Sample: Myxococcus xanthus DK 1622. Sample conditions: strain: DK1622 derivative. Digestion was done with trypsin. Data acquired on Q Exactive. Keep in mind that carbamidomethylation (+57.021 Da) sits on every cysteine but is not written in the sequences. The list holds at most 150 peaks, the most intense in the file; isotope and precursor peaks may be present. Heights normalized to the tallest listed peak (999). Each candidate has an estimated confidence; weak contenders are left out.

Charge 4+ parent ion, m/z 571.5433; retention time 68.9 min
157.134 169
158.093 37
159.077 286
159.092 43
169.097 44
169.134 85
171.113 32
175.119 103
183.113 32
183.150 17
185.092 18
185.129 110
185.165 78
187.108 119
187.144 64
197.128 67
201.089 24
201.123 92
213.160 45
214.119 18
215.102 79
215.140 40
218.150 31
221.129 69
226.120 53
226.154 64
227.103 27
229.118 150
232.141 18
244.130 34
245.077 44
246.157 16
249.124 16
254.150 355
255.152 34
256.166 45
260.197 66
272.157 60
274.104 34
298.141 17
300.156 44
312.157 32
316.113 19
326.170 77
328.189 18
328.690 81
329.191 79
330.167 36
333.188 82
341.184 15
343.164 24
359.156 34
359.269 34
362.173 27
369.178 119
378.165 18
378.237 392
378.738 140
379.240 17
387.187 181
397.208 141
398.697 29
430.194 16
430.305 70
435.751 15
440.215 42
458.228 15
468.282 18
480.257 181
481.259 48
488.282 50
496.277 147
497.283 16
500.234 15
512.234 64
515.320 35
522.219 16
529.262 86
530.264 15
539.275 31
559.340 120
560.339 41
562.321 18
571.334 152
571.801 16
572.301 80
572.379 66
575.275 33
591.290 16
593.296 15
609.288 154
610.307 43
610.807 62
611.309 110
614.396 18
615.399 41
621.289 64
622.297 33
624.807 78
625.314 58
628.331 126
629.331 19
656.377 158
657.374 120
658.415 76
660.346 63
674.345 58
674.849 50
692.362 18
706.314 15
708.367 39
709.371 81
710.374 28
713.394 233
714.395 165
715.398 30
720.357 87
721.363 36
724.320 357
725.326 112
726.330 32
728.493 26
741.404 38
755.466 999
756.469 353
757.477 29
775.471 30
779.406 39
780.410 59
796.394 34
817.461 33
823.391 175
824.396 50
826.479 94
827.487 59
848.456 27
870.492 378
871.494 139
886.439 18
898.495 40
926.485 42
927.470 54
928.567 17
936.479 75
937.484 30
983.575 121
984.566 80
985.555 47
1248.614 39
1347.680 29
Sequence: DKDYVVKDGEVVIVDEFTGR
Match probability: 99%
Mods: none | Precursor error: +0.5 ppm | Source protein: Protein translocase subunit SecA (secA, Q1D1H8)
Fragment annotation: y6 = 724.32, y4 = 480.26, y7 = 823.39, y6 isotope = 725.33, y1 = 175.12, b6 = 720.36, y3 = 333.19, b11²⁺ = 624.81, y8 = 936.48, b5 = 621.29, b12²⁺ = 674.35, b11²⁺ isotope = 625.31, b2-H2O = 226.12, y7 isotope = 824.40, b12²⁺ isotope = 674.85, y4 isotope = 481.26, b11 = 1248.61, y1-NH3 = 158.09, b6 isotope = 721.36, b2 = 244.13, b3 = 359.16, b5 isotope = 622.30, b10²⁺ = 575.28, y6 2nd isotope = 726.33, y8 isotope = 937.48, b12 = 1347.68, b2-NH3 = 227.10, b7 = 848.46, y2 = 232.14, a6 = 692.36, y5-H2O = 591.29, b4 = 522.22, y6-H2O = 706.31, a5 = 593.30